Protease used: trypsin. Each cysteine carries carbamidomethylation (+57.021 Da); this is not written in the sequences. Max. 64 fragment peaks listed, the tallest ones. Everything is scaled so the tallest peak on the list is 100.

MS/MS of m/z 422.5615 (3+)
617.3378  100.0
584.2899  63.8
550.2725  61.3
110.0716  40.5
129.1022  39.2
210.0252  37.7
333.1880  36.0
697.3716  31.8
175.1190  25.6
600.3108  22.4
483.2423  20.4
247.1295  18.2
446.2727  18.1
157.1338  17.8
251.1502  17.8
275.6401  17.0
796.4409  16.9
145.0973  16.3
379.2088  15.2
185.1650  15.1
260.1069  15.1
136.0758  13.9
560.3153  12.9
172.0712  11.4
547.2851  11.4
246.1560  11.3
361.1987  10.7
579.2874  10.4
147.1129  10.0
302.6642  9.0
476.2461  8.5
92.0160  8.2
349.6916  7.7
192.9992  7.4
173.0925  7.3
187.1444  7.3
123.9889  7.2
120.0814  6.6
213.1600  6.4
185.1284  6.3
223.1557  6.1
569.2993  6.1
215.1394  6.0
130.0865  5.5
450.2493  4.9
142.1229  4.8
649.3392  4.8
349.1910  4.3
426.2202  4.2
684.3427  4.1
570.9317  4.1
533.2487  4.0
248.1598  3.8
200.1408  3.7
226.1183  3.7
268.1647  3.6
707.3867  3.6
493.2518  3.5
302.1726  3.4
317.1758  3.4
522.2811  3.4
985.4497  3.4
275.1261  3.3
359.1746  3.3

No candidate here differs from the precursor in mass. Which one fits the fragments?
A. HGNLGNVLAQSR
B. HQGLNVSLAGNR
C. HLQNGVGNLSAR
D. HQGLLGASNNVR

Candidate C. Per candidate, the matched b and y ions number 1 for A, 5 for B, 13 for C and 1 for D.

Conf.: 99%
Fragment ions:
m/z 617.3378: y6
m/z 550.2725: b5
m/z 110.0716: imm. H
m/z 333.1880: y3
m/z 175.1190: y1
m/z 600.3108: y6-NH3
m/z 247.1295: b4²⁺
m/z 446.2727: y4
m/z 251.1502: b2
m/z 275.6401: b5²⁺
m/z 379.2088: b3
m/z 560.3153: y5
m/z 172.0712: internal NG
m/z 246.1560: y2
m/z 361.1987: b3-H2O
m/z 223.1557: a2
m/z 649.3392: b6
m/z 533.2487: b5-NH3
m/z 493.2518: b4
m/z 522.2811: a5